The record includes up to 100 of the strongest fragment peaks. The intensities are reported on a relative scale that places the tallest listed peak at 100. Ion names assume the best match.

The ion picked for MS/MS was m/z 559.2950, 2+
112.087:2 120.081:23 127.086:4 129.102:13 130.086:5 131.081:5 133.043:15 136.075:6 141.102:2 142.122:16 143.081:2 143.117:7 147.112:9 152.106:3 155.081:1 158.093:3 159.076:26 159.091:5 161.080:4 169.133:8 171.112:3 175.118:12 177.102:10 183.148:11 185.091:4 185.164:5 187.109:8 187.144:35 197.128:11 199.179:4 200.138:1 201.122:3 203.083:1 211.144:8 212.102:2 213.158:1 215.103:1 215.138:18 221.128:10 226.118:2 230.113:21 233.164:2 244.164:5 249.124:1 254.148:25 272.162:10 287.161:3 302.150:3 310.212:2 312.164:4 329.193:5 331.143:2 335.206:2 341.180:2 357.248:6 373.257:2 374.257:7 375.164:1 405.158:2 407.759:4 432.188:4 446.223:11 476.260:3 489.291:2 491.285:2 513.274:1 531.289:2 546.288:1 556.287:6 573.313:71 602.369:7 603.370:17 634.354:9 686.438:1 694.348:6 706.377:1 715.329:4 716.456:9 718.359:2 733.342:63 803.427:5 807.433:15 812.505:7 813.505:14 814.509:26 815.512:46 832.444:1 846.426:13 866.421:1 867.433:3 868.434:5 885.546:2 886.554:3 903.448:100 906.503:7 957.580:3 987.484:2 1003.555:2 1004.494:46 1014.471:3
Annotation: 175.12 y(1), 329.19 y(3), 476.26 y(4), 573.31 y(5), 287.16 y(5)^2, 733.34 y(6), 903.45 y(8), 1004.49 y(9), 215.14 b(2), 272.16 b(3), 158.09 y(1)-17, 312.16 y(3)-17, 556.29 y(5)-17, 197.13 b(2)-18, 254.15 b(3)-18, 187.14 a(2), 244.16 a(3), 127.09 GP-28 internal, 131.08 TG-28 internal, 143.12 GL-28 internal, 155.08 GP internal, 159.08 TG internal, 171.11 GL internal, 302.15 PFG internal, 331.14 GLC[+57.0215] internal, 405.16 C[+57.0215]PF internal, 432.19 TGLC[+57.0215] internal, 112.09 imm R-17, 120.08 imm F, 133.04 imm C(cam)
Shortlist:
#1 ITGLC[+57.0215]PFGPR | high, 99%
Theoretical neutral mass: 1116.5750 Da
Precursor error: +0.4 ppm
Taxon: Homo sapiens
Stretches of unproven order: G8-P9

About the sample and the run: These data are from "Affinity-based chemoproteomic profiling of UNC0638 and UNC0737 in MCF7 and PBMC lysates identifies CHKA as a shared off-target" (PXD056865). Source species: Homo sapiens. Peptides were generated by digestion with trypsin. Instrument = Q Exactive. These are deconvoluted peaks, so an ion of higher charge, the precursor included, can appear at its 1+ m/z.